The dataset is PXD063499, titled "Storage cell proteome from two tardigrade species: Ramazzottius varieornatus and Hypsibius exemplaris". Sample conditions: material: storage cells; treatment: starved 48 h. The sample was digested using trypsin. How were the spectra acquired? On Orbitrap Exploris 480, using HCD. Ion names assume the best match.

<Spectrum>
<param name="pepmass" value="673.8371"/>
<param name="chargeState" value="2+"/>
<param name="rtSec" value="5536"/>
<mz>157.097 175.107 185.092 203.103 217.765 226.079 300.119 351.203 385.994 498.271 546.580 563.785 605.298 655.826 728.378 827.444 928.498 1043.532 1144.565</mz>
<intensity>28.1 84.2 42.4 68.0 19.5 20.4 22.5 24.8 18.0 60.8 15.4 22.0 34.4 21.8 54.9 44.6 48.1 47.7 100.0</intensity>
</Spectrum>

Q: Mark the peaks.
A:
y3 +GFK	351.203
y4 +F	498.271
y6 +MV	728.378
y7 +V	827.444
y8 +T	928.498
y9 +D	1043.532
y10 +T	1144.565
b2 +TT	203.103
y10-H2O++	563.785
b2-H2O	185.092
a2	175.107

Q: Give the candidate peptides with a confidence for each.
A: TTTDTVMVFGFK
Match confidence: almost certain

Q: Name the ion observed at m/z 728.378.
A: For m/z 728.378, the assignment is y6: the last 6 residues (MVFGFK), charge 1+.